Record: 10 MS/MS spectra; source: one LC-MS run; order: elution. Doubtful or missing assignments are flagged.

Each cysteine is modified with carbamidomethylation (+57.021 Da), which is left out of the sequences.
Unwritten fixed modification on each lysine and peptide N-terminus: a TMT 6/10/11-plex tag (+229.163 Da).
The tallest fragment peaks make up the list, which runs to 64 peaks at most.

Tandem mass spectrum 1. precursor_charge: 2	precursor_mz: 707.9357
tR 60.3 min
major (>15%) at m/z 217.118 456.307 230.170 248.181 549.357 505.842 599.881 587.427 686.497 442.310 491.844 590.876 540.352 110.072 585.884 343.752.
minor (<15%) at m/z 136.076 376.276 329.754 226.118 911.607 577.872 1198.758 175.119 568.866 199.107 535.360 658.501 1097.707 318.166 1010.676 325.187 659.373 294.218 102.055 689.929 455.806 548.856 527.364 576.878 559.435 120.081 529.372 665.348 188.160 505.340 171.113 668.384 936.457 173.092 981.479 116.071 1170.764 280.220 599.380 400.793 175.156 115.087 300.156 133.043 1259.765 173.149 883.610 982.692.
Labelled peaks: {"y2+": 217.12, "b4++": 456.31, "cleaved tag": 230.17, "b6++": 549.36, "b5++": 505.84, "b7++": 599.88, "b1+": 587.43, "b2+": 686.50, "b7-H2O++": 590.88, "b6-H2O++": 540.35, "internal-PQ": 226.12, "b4+": 911.61, "b7+": 1198.76, "y2-H2O+": 199.11, "a2+": 658.50, "b6+": 1097.71, "y3+": 318.17, "b5+": 1010.68, "internal-VPQ": 325.19, "y1-H2O+": 102.06, "a1+": 559.44, "a7+": 1170.76, "y3-H2O+": 300.16, "a4+": 883.61}
Candidate: KVPQVSTPT
How sure: near certain
Precursor error: -2.0 ppm
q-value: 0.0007
Neutral mass: 1413.857 Da
Termini: one end was not made by the enzyme

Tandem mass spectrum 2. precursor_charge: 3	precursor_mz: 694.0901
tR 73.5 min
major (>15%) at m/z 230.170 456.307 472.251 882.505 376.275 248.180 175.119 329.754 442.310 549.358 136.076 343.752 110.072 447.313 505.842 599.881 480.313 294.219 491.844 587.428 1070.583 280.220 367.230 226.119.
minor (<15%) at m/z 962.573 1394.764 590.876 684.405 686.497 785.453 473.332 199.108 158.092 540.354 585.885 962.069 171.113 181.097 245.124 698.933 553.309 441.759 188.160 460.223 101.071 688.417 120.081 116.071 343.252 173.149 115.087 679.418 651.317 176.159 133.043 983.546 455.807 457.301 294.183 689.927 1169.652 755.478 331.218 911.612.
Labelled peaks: {"cleaved tag": 230.17, "b4++": 456.31, "y4+": 472.25, "y8+": 882.51, "y1+": 175.12, "b6++": 549.36, "b2++": 343.75, "b5++": 505.84, "b7++": 599.88, "b1++": 294.22, "b1+": 587.43, "y10+": 1070.58, "internal-PQ": 226.12, "y13+": 1394.76, "b7-H2O++": 590.88, "y6+": 684.41, "b2+": 686.50, "y7+": 785.45, "internal-TP": 199.11, "y1-NH3+": 158.09, "b6-H2O++": 540.35, "internal-TP-CO": 171.11, "internal-TP-H2O": 181.10, "y2-NH3+": 245.12, "b9++": 698.93, "y5-H2O+": 553.31, "y8++": 441.76, "Imm-Q": 101.07, "precursor-NH3+++": 688.42, "y9+": 983.55, "b9-H2O++": 689.93, "y11+": 1169.65, "b10++": 755.48, "b4+": 911.61}
Candidate: KVPQVSTPTLVE[Dehydrated]VSR
How sure: very likely
Precursor error: +1.3 ppm
Neutral mass: 2079.248 Da

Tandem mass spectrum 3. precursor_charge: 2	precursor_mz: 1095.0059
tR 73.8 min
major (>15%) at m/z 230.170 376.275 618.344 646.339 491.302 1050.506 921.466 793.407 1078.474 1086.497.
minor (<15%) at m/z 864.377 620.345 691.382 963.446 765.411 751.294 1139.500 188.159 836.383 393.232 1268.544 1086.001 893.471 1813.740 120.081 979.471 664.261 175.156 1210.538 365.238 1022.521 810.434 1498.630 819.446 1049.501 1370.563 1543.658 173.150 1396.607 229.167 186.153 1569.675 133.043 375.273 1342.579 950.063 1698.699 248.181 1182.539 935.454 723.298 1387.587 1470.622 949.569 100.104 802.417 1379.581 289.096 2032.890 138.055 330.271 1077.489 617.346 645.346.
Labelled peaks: {"cleaved tag": 230.17, "y1+": 376.28, "a4+": 618.34, "b4+": 646.34, "y2+": 491.30, "b7+": 1050.51, "b6+": 921.47, "b5+": 793.41, "precursor-NH3++": 1086.50, "y3+": 620.35, "y4+": 691.38, "a5+": 765.41, "y7+": 1139.50, "b1+": 393.23, "y8+": 1268.54, "precursor-H2O++": 1086.00, "a6+": 893.47, "b13+": 1813.74, "Imm-F": 120.08, "y6+": 979.47, "b8+": 1210.54, "a1+": 365.24, "b10+": 1498.63, "y5+": 819.45, "b9+": 1370.56, "y10+": 1543.66, "y9+": 1396.61, "b11+": 1569.68, "Imm-C(cam)": 133.04, "a9+": 1342.58, "b12+": 1698.70, "a8+": 1182.54, "y5-NH3+": 802.42, "y9-NH3+": 1379.58, "internal-CQ": 289.10}
Candidate: YN[Ammonia-loss]GVFQECCQAEDK
How sure: likely
Neutral mass: 2187.997 Da

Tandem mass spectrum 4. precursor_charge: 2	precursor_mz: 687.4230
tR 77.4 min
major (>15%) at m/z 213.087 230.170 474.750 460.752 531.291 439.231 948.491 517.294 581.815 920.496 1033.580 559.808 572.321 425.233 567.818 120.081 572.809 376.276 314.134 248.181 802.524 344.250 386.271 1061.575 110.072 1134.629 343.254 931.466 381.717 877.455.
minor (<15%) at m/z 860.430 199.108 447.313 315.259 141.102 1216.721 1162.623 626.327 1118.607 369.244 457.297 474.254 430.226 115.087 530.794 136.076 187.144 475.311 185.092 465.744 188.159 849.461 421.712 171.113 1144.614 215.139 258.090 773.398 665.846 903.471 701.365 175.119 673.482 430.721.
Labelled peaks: {"cleaved tag": 230.17, "b3+": 572.32, "y1+": 376.28, "y5+": 802.52, "b1+": 343.25, "y2+": 447.31, "a1+": 315.26, "b2+": 457.30, "b4+": 701.37, "y4+": 673.48}
Candidate: LNN[Deamidated]ELLAK
How sure: likely
Neutral mass: 1372.831 Da

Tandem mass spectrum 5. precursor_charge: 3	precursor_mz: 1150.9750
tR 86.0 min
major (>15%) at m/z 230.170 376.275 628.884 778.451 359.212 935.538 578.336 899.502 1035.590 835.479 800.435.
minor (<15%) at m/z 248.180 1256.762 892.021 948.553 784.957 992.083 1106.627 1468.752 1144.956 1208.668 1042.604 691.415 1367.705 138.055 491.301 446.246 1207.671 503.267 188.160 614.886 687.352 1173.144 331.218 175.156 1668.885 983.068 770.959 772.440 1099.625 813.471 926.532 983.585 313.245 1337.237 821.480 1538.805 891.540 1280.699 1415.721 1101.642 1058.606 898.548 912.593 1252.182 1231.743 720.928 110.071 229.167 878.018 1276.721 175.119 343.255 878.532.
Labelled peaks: {"cleaved tag": 230.17, "y1+": 376.28, "b8++": 628.88, "y5+": 778.45, "b1+": 359.21, "b14++": 935.54, "y3+": 578.34, "b7+": 899.50, "y8+": 1035.59, "b12++": 835.48, "b6+": 800.44, "b8+": 1256.76, "b13++": 892.02, "y7+": 948.55, "b11++": 784.96, "b15++": 992.08, "y9+": 1106.63, "y12+": 1468.75, "precursor-H2O+++": 1144.96, "b19++": 1208.67, "b16++": 1042.60, "y4+": 691.42, "y11+": 1367.71, "y2+": 491.30, "b2+": 446.25, "y10+": 1207.67, "b3+": 503.27, "b5+": 687.35, "b18++": 1173.14, "a1+": 331.22, "y14+": 1668.89, "b15-H2O++": 983.07, "a6+": 772.44, "b14-H2O++": 926.53, "b22++": 1337.24, "y6+": 891.54, "b21++": 1280.70, "b20++": 1252.18, "b10++": 720.93}
Candidate: ESGPSLVKPSQTLSLTCTASGLSLSDK
How sure: likely
Neutral mass: 3449.903 Da

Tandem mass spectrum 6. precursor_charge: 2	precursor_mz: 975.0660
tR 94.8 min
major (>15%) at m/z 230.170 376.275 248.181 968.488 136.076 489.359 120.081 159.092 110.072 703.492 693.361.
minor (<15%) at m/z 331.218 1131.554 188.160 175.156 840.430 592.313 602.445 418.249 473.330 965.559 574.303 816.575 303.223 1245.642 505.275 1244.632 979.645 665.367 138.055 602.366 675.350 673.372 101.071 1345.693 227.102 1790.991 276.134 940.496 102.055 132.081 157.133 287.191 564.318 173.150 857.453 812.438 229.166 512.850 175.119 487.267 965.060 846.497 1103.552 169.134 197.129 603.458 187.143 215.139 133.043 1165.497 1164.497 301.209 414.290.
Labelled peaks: {"cleaved tag": 230.17, "y1+": 376.28, "b7+": 968.49, "Imm-Y": 136.08, "y2+": 489.36, "Imm-F": 120.08, "y4+": 703.49, "b5+": 693.36, "b1+": 331.22, "b8+": 1131.55, "b6+": 840.43, "b4+": 592.31, "y3+": 602.45, "b2+": 418.25, "precursor-NH3++": 965.56, "b4-H2O+": 574.30, "y5+": 816.58, "a1+": 303.22, "b9+ isotope": 1245.64, "b9+": 1244.63, "y6+": 979.65, "a5+": 665.37, "b5-H2O+": 675.35, "Imm-Q": 101.07, "b10+": 1345.69, "internal-FQ": 276.13, "a7+": 940.50, "a4+": 564.32, "a6+": 812.44, "b3-H2O+": 487.27, "precursor-H2O++": 965.06, "a8+": 1103.55, "internal-IT-H2O": 197.13, "internal-IT-CO": 187.14, "internal-IT": 215.14}
Candidate: TSSSTFQYITLLK at M+2
How sure: near certain
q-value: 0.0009
Taxon: Bos taurus
Neutral mass: 1948.117 Da (M+2 peak)

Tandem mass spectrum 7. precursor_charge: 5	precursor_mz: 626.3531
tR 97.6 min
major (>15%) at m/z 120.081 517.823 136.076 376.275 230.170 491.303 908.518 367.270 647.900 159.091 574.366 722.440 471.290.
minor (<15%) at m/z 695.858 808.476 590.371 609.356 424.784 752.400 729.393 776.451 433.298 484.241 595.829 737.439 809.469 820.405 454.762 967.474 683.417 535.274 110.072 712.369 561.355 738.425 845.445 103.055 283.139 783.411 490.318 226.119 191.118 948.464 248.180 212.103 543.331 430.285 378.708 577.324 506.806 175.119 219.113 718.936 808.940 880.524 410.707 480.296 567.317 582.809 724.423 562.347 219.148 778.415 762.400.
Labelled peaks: {"Imm-F": 120.08, "y4++": 517.82, "y1+": 376.28, "cleaved tag": 230.17, "b5+": 908.52, "y2++": 367.27, "y6++": 647.90, "Imm-W": 159.09, "y5++": 574.37, "b4+": 722.44, "b3+": 609.36, "y3++": 424.78, "b11-H2O++": 729.39, "y9++": 776.45, "b8++": 595.83, "b5++": 454.76, "y7++": 683.42, "Imm-H": 110.07, "b13++": 845.45, "internal-PQG": 283.14, "internal-PQ": 226.12, "internal-AF-CO": 191.12, "internal-AF": 219.11, "y8++": 718.94, "a5+": 880.52, "b7++": 567.32}
Candidate: IEHLWPQGPSTVDAAFLWDKK at M+2
How sure: near certain
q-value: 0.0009
Taxon: Bos taurus
Neutral mass: 3126.729 Da (M+2 peak)

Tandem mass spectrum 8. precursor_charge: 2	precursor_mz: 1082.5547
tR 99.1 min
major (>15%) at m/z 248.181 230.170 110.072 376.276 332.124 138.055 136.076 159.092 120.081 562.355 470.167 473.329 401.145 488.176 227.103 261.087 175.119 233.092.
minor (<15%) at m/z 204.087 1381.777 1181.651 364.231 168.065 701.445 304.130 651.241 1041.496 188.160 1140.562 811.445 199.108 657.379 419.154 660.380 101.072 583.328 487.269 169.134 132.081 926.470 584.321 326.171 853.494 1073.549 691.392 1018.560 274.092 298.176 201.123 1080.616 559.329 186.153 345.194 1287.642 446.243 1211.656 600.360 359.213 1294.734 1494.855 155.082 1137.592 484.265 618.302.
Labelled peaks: {"cleaved tag": 230.17, "Imm-H": 110.07, "Imm-W": 159.09, "Imm-F": 120.08, "y1+": 175.12, "y9+": 1041.50, "y10+": 1140.56, "y7+": 811.45, "Imm-Q": 101.07, "y5+": 583.33, "y8+": 926.47, "precursor-H2O++": 1073.55, "b4+": 691.39, "y11+": 1287.64, "y4+": 484.27}
Candidate: VQFSWFVDDVEVHTAR
How sure: very likely
Precursor error: -0.2 ppm
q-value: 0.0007
Neutral mass: 2163.095 Da
Termini: one end was not made by the enzyme

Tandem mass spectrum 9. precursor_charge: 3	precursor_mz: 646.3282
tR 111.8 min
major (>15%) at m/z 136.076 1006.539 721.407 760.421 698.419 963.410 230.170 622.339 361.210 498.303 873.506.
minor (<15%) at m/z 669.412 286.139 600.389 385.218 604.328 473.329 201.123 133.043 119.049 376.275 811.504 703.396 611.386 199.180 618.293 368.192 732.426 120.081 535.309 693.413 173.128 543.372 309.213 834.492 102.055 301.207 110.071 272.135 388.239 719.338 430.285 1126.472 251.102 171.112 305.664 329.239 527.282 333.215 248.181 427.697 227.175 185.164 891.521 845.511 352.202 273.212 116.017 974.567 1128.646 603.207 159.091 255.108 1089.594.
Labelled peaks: {"Imm-Y": 136.08, "y6+": 698.42, "b6+": 963.41, "cleaved tag": 230.17, "b1+": 361.21, "y4+": 498.30, "y3+": 385.22, "Imm-C(cam)": 133.04, "y7+": 811.50, "y5+": 611.39, "b3+": 618.29, "y3-NH3+": 368.19, "Imm-E": 102.06, "y2+": 272.14, "b4+": 719.34, "b7+": 1126.47, "a1+": 333.22, "y8+": 974.57, "internal-PCTED": 603.21, "y2-NH3+": 255.11, "y9+": 1089.59}
Candidate: MPCTEDYLSLILN[Ammonia-loss]R
How sure: likely
Neutral mass: 1935.963 Da

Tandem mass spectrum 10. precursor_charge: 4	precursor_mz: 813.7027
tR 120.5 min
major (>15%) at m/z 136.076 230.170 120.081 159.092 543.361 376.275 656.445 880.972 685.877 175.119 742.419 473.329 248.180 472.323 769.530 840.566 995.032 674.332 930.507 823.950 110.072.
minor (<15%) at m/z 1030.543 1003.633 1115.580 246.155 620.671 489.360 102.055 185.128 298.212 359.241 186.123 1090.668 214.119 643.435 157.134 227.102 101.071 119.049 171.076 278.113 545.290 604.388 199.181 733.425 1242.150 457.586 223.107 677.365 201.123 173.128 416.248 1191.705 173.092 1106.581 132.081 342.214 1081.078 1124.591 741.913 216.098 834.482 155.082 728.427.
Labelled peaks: {"Imm-Y": 136.08, "cleaved tag": 230.17, "Imm-W": 159.09, "y5+": 543.36, "y6+": 656.45, "b10++": 880.97, "b7++": 685.88, "y1+": 175.12, "b8++": 742.42, "y4+": 472.32, "y7+": 769.53, "y8+": 840.57, "b12++": 995.03, "b3+": 674.33, "b11++": 930.51, "b9++": 823.95, "b13++": 1030.54, "y9+": 1003.63, "b15-H2O++": 1115.58, "y2+": 246.16, "Imm-E": 102.06, "internal-AL": 185.13, "internal-ALL": 298.21, "y3+": 359.24, "internal-NV-CO": 186.12, "y10+": 1090.67, "internal-NV": 214.12, "internal-AL-CO": 157.13, "internal-EP": 227.10, "Imm-Q": 101.07, "internal-YN": 278.11, "b2+": 545.29, "b8-H2O++": 733.43, "b7-NH3++": 677.37, "b1+": 416.25, "y11+": 1191.71, "internal-AT": 173.09, "y3-NH3+": 342.21, "b14++": 1081.08, "b15++": 1124.59, "internal-AT-H2O": 155.08}
Candidate: WEEPNQKLYNVEATSYALLALLAR at M+1
How sure: near certain
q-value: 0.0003
Neutral mass: 3250.782 Da (M+1 peak)

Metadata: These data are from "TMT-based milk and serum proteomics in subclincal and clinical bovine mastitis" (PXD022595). The sample comes from Bos taurus. Conditions of this sample: material: serum. Protein digestion was performed with trypsin. The instrument in this experiment was Q Exactive.